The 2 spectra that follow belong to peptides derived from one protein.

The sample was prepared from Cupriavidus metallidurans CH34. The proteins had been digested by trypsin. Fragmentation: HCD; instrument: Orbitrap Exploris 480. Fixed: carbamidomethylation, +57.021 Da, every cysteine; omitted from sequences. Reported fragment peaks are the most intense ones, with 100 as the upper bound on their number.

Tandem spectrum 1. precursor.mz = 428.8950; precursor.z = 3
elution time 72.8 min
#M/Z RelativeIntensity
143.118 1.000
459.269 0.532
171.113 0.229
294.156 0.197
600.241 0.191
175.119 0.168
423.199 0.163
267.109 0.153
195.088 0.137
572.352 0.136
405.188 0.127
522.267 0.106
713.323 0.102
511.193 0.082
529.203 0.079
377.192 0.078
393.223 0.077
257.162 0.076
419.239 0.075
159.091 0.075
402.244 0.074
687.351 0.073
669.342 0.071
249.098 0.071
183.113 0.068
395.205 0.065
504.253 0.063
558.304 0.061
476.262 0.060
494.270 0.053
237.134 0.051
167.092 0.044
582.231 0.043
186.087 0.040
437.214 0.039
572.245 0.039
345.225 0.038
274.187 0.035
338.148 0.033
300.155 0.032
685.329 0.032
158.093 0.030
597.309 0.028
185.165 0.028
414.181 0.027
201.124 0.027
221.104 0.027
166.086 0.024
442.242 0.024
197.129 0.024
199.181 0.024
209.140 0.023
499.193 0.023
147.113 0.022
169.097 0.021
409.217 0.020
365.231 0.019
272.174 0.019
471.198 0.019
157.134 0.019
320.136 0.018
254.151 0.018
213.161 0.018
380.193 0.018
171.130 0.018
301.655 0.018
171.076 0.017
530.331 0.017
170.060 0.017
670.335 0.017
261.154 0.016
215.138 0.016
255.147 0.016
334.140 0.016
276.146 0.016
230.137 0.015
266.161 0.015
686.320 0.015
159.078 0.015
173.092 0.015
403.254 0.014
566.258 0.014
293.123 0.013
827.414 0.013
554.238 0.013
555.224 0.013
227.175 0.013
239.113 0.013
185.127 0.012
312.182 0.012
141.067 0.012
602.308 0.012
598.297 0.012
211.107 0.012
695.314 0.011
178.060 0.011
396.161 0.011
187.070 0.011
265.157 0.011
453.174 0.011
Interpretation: EHFDALLGGAVR, probability 0.99
Assigned peaks: 175.119 -> y1, 274.187 -> y2, 345.225 -> y3, 402.244 -> y4, 459.269 -> y5, 230.137 -> y5++, 572.352 -> y6, 267.109 -> b2, 414.181 -> b3, 529.203 -> b4, 600.241 -> b5, 713.323 -> b6, 158.093 -> y1-NH3, 257.162 -> y2-NH3, 442.242 -> y5-NH3, 249.098 -> b2-H2O, 396.161 -> b3-H2O, 511.193 -> b4-H2O, 582.231 -> b5-H2O, 695.314 -> b6-H2O, 239.113 -> a2, 572.245 -> a5, 685.329 -> a6, 186.087 -> internal GGA, 300.155 -> internal DAL, 334.140 -> internal FDA, 471.198 -> internal HFDA

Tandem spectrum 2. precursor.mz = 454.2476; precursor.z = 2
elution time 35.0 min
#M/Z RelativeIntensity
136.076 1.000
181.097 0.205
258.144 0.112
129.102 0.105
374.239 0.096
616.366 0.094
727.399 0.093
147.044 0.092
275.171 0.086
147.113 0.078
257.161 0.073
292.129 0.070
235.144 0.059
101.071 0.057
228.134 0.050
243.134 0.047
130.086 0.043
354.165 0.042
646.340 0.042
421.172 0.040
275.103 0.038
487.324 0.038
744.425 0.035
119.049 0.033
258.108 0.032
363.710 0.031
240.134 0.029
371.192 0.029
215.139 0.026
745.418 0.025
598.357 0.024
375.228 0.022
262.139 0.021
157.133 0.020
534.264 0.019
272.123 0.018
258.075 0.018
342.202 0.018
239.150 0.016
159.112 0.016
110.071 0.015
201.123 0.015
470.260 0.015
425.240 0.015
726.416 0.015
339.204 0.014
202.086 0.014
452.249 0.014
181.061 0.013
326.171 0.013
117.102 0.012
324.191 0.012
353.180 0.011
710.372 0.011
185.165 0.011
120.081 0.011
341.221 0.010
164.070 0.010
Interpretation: YVNGVLDK, probability 0.95
Assigned peaks: 147.113 -> y1, 262.139 -> y2, 375.228 -> y3, 744.425 -> y7, 129.102 -> y1-H2O, 130.086 -> y1-NH3, 726.416 -> y7-H2O, 727.399 -> y7-NH3, 363.710 -> y7-H2O++, 235.144 -> a2, 136.076 -> imm. Y

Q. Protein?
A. Transcription antitermination protein NusB (nusB, Q1LJV8).

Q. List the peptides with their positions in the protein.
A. EHFDALLGGAVR (74-85), YVNGVLDK (150-157).

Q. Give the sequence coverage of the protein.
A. 20 out of 171 residues (12%).